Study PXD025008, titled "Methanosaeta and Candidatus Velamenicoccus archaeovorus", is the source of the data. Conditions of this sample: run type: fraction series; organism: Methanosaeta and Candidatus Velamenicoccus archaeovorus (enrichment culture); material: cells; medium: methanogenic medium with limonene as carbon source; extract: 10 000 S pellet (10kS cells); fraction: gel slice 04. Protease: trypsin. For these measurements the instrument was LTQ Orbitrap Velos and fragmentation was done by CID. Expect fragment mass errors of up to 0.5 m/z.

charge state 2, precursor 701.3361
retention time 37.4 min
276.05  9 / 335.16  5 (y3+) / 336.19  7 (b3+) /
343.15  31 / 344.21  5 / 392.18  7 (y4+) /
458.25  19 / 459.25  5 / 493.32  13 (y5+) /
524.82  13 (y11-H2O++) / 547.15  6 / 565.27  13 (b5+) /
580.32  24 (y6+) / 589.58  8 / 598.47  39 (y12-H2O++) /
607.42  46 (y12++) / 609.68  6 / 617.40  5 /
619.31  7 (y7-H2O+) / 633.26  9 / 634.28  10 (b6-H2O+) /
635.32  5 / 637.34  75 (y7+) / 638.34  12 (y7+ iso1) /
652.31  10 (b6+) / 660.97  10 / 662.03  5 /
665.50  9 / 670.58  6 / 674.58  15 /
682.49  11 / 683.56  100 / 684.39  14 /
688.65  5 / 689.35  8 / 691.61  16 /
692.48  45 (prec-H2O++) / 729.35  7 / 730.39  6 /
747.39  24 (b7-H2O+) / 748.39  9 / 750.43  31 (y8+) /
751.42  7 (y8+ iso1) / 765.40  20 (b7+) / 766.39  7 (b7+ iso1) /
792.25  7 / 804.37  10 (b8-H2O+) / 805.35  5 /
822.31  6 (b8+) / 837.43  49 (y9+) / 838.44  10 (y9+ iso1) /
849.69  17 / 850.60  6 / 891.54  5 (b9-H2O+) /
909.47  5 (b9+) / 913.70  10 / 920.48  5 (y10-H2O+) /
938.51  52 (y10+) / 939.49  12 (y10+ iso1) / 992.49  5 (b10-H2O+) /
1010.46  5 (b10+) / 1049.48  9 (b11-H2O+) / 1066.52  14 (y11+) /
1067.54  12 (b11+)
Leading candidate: GMFQTSLGSTGSTK (prob. 0.99)
Precursor error: -2.1 ppm
Precursor neutral mass: 1400.658 Da